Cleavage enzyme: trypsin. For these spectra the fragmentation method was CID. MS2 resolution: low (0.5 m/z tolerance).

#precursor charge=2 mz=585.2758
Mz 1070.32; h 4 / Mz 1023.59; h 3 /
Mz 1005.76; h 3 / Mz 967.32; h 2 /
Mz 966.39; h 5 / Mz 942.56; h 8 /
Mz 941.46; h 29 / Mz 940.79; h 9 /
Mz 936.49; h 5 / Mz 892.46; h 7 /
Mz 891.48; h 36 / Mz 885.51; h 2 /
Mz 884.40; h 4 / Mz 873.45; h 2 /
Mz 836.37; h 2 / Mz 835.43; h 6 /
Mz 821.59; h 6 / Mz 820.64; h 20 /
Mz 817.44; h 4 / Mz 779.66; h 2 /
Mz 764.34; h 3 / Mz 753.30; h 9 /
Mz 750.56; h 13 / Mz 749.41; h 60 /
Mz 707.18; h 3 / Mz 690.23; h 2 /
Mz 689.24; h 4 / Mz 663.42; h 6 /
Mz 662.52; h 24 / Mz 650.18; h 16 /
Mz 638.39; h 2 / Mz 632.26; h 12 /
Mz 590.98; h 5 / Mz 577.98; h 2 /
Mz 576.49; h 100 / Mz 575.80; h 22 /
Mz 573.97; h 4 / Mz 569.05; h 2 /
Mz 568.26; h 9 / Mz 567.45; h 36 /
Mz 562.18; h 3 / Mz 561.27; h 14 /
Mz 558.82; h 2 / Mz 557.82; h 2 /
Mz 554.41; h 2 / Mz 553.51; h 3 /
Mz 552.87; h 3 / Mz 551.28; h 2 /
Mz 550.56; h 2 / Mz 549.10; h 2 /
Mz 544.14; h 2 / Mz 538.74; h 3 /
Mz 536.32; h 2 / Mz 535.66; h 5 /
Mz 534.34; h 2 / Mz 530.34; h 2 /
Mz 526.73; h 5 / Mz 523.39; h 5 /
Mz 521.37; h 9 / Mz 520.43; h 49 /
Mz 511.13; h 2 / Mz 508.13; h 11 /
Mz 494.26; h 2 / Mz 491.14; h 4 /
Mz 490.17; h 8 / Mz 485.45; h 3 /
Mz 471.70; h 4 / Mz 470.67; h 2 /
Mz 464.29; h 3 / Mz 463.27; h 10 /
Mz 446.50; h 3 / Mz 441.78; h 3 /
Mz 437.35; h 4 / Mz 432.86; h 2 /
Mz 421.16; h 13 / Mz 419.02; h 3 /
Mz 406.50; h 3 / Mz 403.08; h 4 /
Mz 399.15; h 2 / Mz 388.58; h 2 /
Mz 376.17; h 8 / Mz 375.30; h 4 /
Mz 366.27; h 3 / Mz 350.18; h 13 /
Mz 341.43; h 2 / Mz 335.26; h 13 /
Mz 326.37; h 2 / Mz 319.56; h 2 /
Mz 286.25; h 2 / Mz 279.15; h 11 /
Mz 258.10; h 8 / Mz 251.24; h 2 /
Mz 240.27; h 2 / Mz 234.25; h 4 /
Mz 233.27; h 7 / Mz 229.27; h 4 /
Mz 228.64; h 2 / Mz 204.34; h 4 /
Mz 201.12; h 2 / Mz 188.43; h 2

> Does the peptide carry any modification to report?
No, none to report.

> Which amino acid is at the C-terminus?
Lysine [K].

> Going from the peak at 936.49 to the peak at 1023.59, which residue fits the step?
Spacing 87.10 -> serine (S), residue mass 87.03.

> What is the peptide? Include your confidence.
YDAASAAGGATSK
Confidence: 0.99

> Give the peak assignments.
279.15 [b(2)], 335.26 [y(3)], 350.18 [b(3)], 421.16 [b(4)], 463.27 [y(5)], 464.29 [y(5) iso1], 490.17 [b(5)-H2O], 508.13 [b(5)], 520.43 [y(6)], 521.37 [y(6) iso1], 551.28 [a(6)], 561.27 [b(6)-H2O], 562.18 [b(6)-H2O iso1], 576.49 [prec-H2O^2], 632.26 [b(7)-H2O], 650.18 [b(7)], 662.52 [y(8)], 663.42 [y(8) iso1], 689.24 [b(8)-H2O], 690.23 [b(8)-H2O iso1], 749.41 [y(9)], 750.56 [y(9) iso1], 764.34 [b(9)], 817.44 [b(10)-H2O], 820.64 [y(10)], 821.59 [y(10) iso1], 835.43 [b(10)], 836.37 [b(10) iso1], 873.45 [y(11)-H2O], 891.48 [y(11)], 892.46 [y(11) iso1], 936.49 [b(11)], 1023.59 [b(12)]